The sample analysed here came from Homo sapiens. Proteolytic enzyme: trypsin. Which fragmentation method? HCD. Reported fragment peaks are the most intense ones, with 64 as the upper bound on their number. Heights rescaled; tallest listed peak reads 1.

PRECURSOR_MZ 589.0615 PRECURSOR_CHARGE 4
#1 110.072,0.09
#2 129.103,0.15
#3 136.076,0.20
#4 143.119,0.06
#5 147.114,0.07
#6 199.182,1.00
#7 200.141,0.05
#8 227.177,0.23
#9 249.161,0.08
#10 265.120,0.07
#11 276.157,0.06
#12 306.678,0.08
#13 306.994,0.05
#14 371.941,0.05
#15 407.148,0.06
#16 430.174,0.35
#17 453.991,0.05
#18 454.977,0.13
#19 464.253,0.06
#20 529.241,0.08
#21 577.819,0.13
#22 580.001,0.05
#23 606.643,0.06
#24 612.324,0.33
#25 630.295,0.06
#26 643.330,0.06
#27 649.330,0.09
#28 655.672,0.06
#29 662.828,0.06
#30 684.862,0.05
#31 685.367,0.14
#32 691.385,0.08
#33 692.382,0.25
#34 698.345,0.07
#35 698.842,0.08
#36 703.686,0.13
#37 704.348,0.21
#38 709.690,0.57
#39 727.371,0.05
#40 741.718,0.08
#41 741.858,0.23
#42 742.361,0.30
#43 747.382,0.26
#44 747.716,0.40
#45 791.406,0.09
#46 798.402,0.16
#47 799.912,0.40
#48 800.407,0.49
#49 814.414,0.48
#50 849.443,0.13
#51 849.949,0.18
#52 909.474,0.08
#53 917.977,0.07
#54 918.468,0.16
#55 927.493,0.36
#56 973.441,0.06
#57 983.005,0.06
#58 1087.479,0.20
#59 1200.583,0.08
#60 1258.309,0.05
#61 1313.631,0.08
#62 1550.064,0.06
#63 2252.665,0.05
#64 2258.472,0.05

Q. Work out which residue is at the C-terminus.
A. K, lysine.

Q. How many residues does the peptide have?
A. A total of 20 residues.

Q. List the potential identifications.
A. LLYEHVTEVDNLLSDHAKEK (99%)

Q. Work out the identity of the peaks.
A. 110.072 (imm. H), 129.103 (y(1)-H2O), 136.076 (imm. Y), 147.114 (y(1)), 199.182 (a(2)), 200.141 (int. AK), 227.177 (b(2)), 276.157 (y(2)), 306.678 (y(5)^2), 430.174 (int. YEH), 464.253 (y(8)^2), 529.241 (int. YEHV), 577.819 (y(10)^2), 612.324 (y(16)^3), 684.862 (y(12)^2), 709.690 (y(18)^3), 727.371 (y(6)), 747.382 (y(19)^3), 747.716 (y(19)^3 isotope), 791.406 (y(14)-NH3^2), 799.912 (y(14)^2), 800.407 (y(14)^2 isotope), 814.414 (y(7)), 849.443 (y(15)^2), 849.949 (y(15)^2 isotope), 909.474 (y(8)-H2O), 917.977 (y(16)^2), 927.493 (y(8)), 1313.631 (b(11))

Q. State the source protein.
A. Erythroid membrane-associated protein (ERMAP, Q96PL5), residues 186 to 205.

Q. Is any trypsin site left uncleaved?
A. 1, C-terminal to K18.

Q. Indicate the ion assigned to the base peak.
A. Ion: a(2). m/z: 199.182. Corresponds to the first 2 residues (LL), charge 1+, minus CO.

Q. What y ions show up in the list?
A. y1, y2, y5, y6, y7, y8, y10, y12, y14, y15, y16, y18 and y19.